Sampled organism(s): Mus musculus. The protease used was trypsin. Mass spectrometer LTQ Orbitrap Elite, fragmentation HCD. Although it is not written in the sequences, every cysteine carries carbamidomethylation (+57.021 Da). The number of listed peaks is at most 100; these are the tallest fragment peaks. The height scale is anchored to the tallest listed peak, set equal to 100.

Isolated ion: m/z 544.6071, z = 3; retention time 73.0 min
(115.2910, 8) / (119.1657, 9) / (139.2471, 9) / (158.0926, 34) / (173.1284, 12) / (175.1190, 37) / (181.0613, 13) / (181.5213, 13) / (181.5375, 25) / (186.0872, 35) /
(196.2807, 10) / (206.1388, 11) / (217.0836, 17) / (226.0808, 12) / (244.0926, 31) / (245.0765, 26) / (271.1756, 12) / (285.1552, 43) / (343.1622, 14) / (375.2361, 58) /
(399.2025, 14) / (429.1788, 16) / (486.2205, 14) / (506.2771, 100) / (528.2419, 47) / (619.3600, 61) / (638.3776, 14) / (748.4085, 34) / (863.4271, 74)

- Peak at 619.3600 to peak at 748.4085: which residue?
  The residue matching the gap of 129.0485 is glutamate (E), residue mass 129.0426.

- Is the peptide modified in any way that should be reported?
  No.

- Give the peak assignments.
  158.0926	a2
175.1190	y1
186.0872	b2
217.0836	int DE-CO
226.0808	int NE-H2O
244.0926	int NE
245.0765	int DE
271.1756	y2-NH3
285.1552	b3
343.1622	int VNE
375.2361	y3
399.2025	b4
486.2205	int ELQD
506.2771	y4
528.2419	b5
619.3600	y5
748.4085	y6
863.4271	y7

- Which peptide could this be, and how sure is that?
  NAVNELQDELMSIR
Reliability: 0.99

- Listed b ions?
  b2, b3, b4 and b5.